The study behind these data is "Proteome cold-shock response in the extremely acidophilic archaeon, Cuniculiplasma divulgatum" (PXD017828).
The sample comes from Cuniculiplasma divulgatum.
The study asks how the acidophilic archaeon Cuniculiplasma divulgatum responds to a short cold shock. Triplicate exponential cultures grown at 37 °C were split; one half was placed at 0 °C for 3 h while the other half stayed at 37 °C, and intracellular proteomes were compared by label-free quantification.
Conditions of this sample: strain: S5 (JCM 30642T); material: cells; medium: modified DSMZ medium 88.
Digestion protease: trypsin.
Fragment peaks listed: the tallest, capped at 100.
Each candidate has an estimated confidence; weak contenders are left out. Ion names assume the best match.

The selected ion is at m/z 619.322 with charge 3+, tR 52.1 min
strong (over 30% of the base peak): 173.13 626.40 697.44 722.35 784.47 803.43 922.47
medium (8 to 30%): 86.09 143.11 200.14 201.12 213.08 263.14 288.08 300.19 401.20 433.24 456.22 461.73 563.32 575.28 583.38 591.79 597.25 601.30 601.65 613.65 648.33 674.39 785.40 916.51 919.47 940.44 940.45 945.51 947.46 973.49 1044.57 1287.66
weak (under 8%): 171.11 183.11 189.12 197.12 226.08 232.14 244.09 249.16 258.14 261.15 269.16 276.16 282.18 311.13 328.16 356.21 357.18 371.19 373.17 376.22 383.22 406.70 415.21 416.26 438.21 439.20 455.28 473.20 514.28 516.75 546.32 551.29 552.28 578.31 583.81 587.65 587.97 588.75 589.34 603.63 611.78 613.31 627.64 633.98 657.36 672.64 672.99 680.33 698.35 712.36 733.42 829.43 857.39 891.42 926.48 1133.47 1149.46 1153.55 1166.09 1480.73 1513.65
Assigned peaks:
y3: 376.22
y4: 433.24
y5: 546.32
y6: 674.39
y7: 803.43
y8: 916.51
y9: 1044.57
y11: 1287.66
b3: 328.16
b4: 456.22
b6: 698.35
b8: 940.45
b13: 1480.73
y2-NH3: 258.14
y6-NH3: 657.36
y9-NH3^2: 514.28
b3-NH3: 311.13
b4-H2O: 438.21
b4-NH3: 439.20
b5-H2O: 551.29
b5-NH3: 552.28
b6-H2O: 680.33
precursor-H2O^3: 613.31
precursor-NH3^3: 613.65
Hits:
- QAQQIENQIEQIGTQK - 99%
Modifications: none | Formula: C77H130N24O29 | Calculated mass: 1854.9436 Da | Matched intensity: 19% | Cleavages seen: 11 of 15 | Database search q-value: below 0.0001 | Organism: Cuniculiplasma divulgatum | Measured neutral mass: 1854.944 Da | Order not fixed by the main ion series: Q1-Q3, T14-K16